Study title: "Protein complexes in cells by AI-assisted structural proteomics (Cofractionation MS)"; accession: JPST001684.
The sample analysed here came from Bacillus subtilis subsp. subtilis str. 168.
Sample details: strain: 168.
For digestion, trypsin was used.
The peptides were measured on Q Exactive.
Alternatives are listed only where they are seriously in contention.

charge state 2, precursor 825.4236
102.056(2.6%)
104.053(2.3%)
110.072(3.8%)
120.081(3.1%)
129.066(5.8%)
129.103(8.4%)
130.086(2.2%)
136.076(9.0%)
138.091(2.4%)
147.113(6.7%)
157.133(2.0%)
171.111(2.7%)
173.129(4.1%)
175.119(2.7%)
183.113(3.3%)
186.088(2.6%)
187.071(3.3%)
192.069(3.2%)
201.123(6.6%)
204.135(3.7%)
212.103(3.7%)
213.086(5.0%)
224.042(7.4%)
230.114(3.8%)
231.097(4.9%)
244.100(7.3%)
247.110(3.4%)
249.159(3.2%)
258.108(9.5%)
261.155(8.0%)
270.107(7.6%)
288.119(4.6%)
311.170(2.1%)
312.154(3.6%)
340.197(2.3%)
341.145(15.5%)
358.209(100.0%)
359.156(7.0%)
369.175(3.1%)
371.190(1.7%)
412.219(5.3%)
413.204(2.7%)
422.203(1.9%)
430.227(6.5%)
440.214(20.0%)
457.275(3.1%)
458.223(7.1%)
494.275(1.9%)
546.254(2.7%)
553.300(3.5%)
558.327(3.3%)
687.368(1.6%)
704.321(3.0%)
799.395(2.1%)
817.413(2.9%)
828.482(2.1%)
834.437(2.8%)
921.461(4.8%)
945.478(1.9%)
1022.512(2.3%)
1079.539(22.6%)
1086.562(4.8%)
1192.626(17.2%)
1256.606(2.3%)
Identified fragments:
ion	m/z
y1 +K	147.113
y2 +G	204.135
y3 +G	261.155
y4 +P	358.209
y5 +V	457.275
y6 +T	558.327
y7 +Q(deam)	687.368
y8 +F	834.437
y9 +S	921.461
y10 +T	1022.512
y11 +G	1079.539
y12 +L	1192.626
b2 +AG	129.066
b3 +E	258.108
b4 +T	359.156
b5 +V	458.223
y1-H2O	129.103
y1-NH3	130.086
y4-H2O	340.197
y8-NH3	817.413
b4-H2O	341.145
b5-H2O	440.214
b6-H2O	553.300
b10-H2O	945.478
a3	230.114
a5	430.227
LG internal	171.111
TV-CO internal	173.129
TV-H2O internal	183.113
GE internal	187.071
TV internal	201.123
PGG internal	212.103
ET-H2O internal	213.086
ET internal	231.097
GET-H2O internal	270.107
GET internal	288.119
VPGG internal	311.170
imm E	102.056
imm F	120.081
Proposed peptide: AGETVLGTSFQ(deam)TVPGGK
Assignment confidence: very strong
Modified residues: deamidation on Q11
Elemental formula: C72H116N18O26
Matched intensity: 79%
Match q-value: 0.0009
Protein: Ribokinase (rbsK, P36945)
Protein positions: 24-40
Species: Bacillus subtilis